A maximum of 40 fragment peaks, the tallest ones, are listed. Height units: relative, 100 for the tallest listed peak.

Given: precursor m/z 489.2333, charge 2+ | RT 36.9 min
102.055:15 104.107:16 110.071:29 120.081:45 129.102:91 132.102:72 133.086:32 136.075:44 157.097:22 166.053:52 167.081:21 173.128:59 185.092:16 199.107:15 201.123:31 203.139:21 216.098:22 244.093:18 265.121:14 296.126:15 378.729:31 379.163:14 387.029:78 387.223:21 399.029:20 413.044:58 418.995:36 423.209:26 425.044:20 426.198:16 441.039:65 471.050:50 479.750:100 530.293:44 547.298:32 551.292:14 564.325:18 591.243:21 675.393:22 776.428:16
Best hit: NETVM[Oxidation]PSAL - 0.90
Elemental formula: C40H68N10O16S
Calculated mass: 976.4535 Da
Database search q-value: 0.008
Protein match: Zinc finger CCCH domain-containing protein 7A (ZC3H7A, Q8IWR0)
Residues: 297-305
Fragment ions: 102.055 [E immonium]; 132.102 [y1+]; 203.139 [y2+]; 216.098 [a2+]; 244.093 [b2+]; 387.223 [y4+]; 426.198 [b4-H2O+]; 591.243 [b5+]

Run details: Sample: Homo sapiens. Experimental condition: strain: LP-1; material: cell line MHC class I immunopeptides; extract: 50% acetonitrile C18 elution. No enzymatic digestion preceded the measurement of these peptides. Instrument = Q Exactive; fragmentation = HCD.